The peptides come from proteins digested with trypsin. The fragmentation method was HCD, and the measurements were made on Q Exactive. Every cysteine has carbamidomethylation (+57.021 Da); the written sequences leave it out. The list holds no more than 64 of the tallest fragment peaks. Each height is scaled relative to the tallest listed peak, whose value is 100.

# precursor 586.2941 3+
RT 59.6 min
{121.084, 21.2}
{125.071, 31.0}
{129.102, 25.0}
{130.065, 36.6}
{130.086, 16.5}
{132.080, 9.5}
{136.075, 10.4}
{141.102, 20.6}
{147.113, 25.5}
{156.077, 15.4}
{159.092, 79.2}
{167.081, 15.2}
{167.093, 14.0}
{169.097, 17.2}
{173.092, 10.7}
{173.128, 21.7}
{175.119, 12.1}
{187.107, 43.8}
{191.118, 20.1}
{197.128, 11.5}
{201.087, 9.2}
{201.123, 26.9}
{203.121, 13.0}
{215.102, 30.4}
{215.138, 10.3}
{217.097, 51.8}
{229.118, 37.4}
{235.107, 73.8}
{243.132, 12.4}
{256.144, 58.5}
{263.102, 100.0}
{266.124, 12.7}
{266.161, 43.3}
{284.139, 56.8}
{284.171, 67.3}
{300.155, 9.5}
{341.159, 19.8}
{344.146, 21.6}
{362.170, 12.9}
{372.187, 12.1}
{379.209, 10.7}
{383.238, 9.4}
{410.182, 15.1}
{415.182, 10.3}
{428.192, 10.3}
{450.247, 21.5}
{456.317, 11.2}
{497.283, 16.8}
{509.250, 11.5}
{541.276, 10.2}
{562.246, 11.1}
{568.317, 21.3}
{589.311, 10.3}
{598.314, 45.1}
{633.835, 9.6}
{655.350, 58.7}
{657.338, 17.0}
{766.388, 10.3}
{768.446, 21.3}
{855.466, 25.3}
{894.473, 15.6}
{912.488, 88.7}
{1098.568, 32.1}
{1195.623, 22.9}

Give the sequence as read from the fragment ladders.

Converting the precursor at m/z 586.2941 (3+) to neutral mass gives 1755.860 Da.

y series, C-terminal end first, starting from the mass of water plus a proton (19.018):
y1 147.113: +128.095 = K
y2 284.171: +137.058 = H
y3 383.238: +99.067 = V
y4 497.283: +114.045 = N
y5 568.317: +71.034 = A
y6 655.350: +87.033 = S
y8 855.466: +200.116 = possibly L/I + S, or T + V
y9 912.488: +57.022 = G
y10 1098.568: +186.080 = W
y11 1195.623: +97.055 = P
Last y -> MH+ (whole peptide): 561.24 = a stretch that the mass alone does not identify

The b-ion series, read from the N-terminus, with a start of 1.007 (one proton):
b2 263.102: +262.095 = possibly D + F, or M + M
b3 362.170: +99.068 = V
b5 562.246: +200.076 = possibly A + E

The steps fix [gap 262.095]V[gap 200.076]PWG[gap 200.116]SANVHK, where a mass stands for residues that they leave open.

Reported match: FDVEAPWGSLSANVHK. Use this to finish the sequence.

Gap 262.095 -> FD (262.095)
Gap 200.076 -> EA (200.080)
Gap 200.116 -> SL (200.116)
Its calculated mass is 1755.858 Da, and the precursor gives 1755.860.

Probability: 99%
Fragment ions: 147.113 [y1]; 284.171 [y2]; 383.238 [y3]; 497.283 [y4]; 568.317 [y5]; 655.350 [y6]; 855.466 [y8]; 912.488 [y9]; 1098.568 [y10]; 1195.623 [y11]; 598.314 [y11^2+]; 633.835 [y12^2+]; 263.102 [b2]; 362.170 [b3]; 562.246 [b5]; 129.102 [y1-H2O]; 130.086 [y1-NH3]; 266.161 [y2-H2O]; 894.473 [y9-H2O]; 541.276 [y10-NH3^2+]; 589.311 [y11-H2O^2+]; 235.107 [a2]; 141.102 [internal AP-CO]; 169.097 [internal AP]; 173.092 [internal EA-CO]; 173.128 [internal SL-CO]; 187.107 [internal DV-CO]; 201.087 [internal EA]; 201.123 [internal SL]; 215.102 [internal DV]; 229.118 [internal VE]; 256.144 [internal PW-CO]; 284.139 [internal PW]; 300.155 [internal VEA]; 341.159 [internal PWG]; 344.146 [internal DVE]; 372.187 [internal SANV]; 415.182 [internal DVEA]; 428.192 [internal PWGS]; 159.092 [W immonium]